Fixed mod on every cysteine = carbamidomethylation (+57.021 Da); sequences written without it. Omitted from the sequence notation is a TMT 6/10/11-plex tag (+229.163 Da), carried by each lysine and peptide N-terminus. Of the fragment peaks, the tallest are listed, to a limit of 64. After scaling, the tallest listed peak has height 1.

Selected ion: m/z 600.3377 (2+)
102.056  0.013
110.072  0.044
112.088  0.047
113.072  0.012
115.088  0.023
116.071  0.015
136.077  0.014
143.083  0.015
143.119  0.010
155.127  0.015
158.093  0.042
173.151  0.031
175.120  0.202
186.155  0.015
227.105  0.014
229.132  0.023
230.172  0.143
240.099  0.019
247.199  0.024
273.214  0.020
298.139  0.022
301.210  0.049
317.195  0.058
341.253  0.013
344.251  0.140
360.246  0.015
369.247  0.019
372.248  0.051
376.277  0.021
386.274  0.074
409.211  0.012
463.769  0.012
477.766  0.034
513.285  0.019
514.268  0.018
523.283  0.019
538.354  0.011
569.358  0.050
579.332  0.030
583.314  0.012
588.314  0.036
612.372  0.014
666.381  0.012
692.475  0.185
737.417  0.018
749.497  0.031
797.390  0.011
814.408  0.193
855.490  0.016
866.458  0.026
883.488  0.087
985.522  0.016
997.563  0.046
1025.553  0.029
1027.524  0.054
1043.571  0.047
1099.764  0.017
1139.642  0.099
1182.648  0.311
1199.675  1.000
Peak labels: 175.120 is y1 +R, 317.195 is y3 +AA, 588.314 is y6 +AAE, 814.408 is y8 +PE, 386.274 is b1 +R, 612.372 is b3 +PE, 883.488 is b6 +AAE, 477.766 is b7++ +A, 513.285 is b8++ +A, 158.093 is y1-NH3, 229.132 is y2-NH3, 797.390 is y8-NH3, 666.381 is b4-NH3, 737.417 is b5-NH3, 866.458 is b6-NH3, 855.490 is a6, 1199.675 is prec, 298.139 is int(PEA), 102.056 is imm. E, 112.088 is imm. R-NH3, 230.172 is whole tag
Best candidate: RPEAAEAAR
Match confidence: fairly high
Calculated monoisotopic mass: 1198.6621 Da | Mass error: -1.1 ppm | Intensity explained: 57% | Backbone bonds with an ion: 5 of 8 | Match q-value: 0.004 | From protein: 3-Hydroxyisobutyrate dehydrogenase (H16_A3004, Q0K7E1) | Residues: 39-47 | Organism: Cupriavidus necator | Order taken from the database: P2-E3, A4-E6

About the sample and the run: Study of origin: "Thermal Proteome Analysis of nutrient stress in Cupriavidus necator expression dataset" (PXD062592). The biological source of the sample is Cupriavidus necator H16. Recorded for this sample: strain: H16; material: cells. Proteins were subjected to digestion with trypsin. Acquisition instrument: Q Exactive. These are deconvoluted peaks, so an ion of higher charge, the precursor included, can appear at its 1+ m/z.